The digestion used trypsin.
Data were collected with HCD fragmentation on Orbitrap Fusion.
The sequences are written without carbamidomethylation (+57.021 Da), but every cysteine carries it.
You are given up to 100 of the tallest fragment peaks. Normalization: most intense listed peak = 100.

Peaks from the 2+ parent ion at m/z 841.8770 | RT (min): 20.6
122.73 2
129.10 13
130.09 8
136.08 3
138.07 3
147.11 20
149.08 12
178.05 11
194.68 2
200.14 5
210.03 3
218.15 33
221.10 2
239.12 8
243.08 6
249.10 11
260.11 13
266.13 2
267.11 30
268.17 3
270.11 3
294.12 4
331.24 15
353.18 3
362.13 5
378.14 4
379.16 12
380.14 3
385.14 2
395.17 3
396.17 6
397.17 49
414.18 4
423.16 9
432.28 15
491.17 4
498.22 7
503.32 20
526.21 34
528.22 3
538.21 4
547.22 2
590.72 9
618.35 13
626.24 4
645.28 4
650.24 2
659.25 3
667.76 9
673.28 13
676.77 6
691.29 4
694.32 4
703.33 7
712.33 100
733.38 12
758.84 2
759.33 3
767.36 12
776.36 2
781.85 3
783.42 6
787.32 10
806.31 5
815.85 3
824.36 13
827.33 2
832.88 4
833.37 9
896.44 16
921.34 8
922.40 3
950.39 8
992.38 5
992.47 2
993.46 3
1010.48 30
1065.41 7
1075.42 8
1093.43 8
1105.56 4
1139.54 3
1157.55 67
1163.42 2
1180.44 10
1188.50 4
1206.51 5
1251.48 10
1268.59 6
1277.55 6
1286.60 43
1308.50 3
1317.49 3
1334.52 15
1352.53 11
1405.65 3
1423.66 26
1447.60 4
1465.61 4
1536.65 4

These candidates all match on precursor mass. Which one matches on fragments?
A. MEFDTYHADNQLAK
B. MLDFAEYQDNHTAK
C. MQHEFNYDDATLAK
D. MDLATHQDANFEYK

C fits best.

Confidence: 0.99
Peak identities: [(129.10, "y1-H2O+"), (130.09, "y1-NH3+"), (136.08, "imm(Y)"), (147.11, "y1+"), (200.14, "y2-H2O+"), (218.15, "y2+"), (239.12, "int HE-CO"), (243.08, "b2-NH3+"), (249.10, "int HE-H2O"), (260.11, "b2+"), (266.13, "int QH"), (267.11, "int HE"), (331.24, "y3+"), (379.16, "b3-H2O+"), (380.14, "b3-NH3+"), (395.17, "int QHE"), (396.17, "int HEF-H2O"), (397.17, "b3+"), (414.18, "int HEF"), (432.28, "y4+"), (498.22, "a4+"), (503.32, "y5+"), (526.21, "b4+"), (528.22, "int HEFN"), (590.72, "b9++"), (618.35, "y6+"), (626.24, "b10++"), (645.28, "a5+"), (667.76, "b11-H2O++"), (673.28, "b5+"), (676.77, "b11++"), (703.33, "y12-H2O++"), (712.33, "y12++"), (733.38, "y7+"), (759.33, "a6+"), (767.36, "y13-H2O++"), (776.36, "y13++"), (787.32, "b6+"), (832.88, "prec-H2O++"), (833.37, "prec-NH3++"), (896.44, "y8+"), (922.40, "a7+"), (950.39, "b7+"), (992.47, "y9-H2O+"), (993.46, "y9-NH3+"), (1010.48, "y9+"), (1065.41, "b8+"), (1139.54, "y10-H2O+"), (1157.55, "y10+"), (1163.42, "b9-NH3+"), (1180.44, "b9+"), (1251.48, "b10+"), (1268.59, "y11-H2O+"), (1286.60, "y11+"), (1334.52, "b11-H2O+"), (1352.53, "b11+"), (1405.65, "y12-H2O+"), (1423.66, "y12+"), (1447.60, "b12-H2O+"), (1465.61, "b12+"), (1536.65, "b13+")]